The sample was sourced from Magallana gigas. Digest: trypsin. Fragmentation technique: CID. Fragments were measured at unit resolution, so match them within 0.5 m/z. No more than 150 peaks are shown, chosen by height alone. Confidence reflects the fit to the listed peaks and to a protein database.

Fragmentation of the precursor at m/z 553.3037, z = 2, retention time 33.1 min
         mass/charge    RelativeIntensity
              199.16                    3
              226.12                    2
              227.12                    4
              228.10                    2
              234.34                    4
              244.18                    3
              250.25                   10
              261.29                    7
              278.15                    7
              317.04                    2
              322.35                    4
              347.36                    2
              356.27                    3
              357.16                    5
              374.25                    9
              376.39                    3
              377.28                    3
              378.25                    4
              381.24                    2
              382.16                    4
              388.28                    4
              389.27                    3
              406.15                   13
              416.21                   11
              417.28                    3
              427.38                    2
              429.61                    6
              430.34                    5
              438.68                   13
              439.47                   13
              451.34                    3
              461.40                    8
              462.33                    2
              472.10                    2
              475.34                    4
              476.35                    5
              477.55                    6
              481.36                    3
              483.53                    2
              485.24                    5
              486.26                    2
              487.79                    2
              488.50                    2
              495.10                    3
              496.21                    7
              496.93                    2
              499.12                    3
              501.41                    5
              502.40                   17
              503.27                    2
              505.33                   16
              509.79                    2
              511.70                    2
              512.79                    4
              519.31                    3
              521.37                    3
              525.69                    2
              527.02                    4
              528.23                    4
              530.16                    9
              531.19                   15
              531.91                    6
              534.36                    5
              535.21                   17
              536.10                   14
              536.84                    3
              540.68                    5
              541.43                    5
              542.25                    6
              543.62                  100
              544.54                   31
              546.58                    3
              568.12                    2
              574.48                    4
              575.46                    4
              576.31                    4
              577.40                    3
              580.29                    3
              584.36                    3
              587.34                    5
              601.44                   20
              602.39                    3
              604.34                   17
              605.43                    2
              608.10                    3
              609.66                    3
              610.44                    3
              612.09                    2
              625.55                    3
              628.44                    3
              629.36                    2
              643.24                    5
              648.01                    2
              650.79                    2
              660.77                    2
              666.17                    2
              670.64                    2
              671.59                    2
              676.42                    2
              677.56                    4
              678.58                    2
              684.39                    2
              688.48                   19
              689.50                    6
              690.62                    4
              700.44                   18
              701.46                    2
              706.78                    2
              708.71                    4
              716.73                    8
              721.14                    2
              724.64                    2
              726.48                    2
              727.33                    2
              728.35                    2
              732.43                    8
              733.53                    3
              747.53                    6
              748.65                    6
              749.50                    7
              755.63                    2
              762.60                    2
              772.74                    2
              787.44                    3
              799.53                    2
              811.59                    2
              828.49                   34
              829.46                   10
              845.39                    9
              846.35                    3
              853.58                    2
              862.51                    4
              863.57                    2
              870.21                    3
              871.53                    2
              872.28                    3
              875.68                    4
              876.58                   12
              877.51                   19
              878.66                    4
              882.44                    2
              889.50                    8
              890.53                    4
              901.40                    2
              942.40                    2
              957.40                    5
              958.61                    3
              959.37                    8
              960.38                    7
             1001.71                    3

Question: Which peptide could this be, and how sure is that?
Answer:
#1 NYQVVQINK, 0.99

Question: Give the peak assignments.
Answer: y7 (828.49) | y5 (601.44) | y6 (700.44) | y4 (502.40) | b5 (604.34) | b4 (505.33) | b3 (406.15) | a2 (250.25) | y7 iso1 (829.46) | b7 (845.39) | y3 (374.25) | b8 (959.37) | b6 (732.43) | b2 (278.15) | b5-NH3 (587.34) | b6 iso1 (733.53) | y3-H2O (356.27) | y5 iso1 (602.39) | b7 iso1 (846.35) | y6 iso1 (701.46) | b5 iso1 (605.43) | y4 iso1 (503.27)

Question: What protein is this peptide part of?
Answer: ATPase family AAA domain-containing protein 5 (CGI_10025926, K1QY49), residues 62 to 70 (not unique: other genes encoding it, 6).